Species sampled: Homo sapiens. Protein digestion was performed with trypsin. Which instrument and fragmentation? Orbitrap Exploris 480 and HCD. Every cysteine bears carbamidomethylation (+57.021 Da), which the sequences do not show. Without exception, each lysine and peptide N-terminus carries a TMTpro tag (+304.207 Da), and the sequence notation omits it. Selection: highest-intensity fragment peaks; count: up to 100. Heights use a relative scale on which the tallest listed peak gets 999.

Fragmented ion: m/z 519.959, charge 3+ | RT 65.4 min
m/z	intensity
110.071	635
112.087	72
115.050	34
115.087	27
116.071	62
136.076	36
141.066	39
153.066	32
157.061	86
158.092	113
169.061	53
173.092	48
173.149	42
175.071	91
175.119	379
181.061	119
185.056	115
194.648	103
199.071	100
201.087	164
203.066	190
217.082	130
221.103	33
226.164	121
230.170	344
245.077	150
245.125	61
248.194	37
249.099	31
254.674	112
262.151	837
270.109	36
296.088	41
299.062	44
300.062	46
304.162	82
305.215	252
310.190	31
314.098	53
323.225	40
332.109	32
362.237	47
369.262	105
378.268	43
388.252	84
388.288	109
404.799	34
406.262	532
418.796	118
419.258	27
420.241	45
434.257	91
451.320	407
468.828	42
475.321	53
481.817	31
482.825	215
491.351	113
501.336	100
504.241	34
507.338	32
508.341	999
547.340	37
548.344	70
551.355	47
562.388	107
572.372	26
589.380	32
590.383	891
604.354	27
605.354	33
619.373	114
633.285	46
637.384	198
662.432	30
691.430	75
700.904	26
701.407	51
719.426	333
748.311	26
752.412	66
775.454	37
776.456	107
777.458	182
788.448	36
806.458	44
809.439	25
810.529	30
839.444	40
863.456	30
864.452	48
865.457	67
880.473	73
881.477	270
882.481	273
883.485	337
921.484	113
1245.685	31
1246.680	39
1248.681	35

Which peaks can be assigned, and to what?
y1²⁺: 226.16
y2²⁺: 254.67
cleaved tag: 305.22
y3-H2O²⁺: 310.19
internal ESD-H2O: 314.10
internal ESD: 332.11
a1: 378.27
b1: 406.26
y1: 451.32
a2: 491.35
b2-H2O: 501.34
y2: 508.34
a3: 562.39
b3-H2O: 572.37
b3: 590.38
y3-H2O: 619.37
y3: 637.38
a4: 691.43
b4: 719.43
y4: 752.41
b5-H2O: 788.45
b5: 806.46
y5: 839.44
b6: 921.48

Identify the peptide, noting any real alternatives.
TLAESDEGK
Confidence: very strong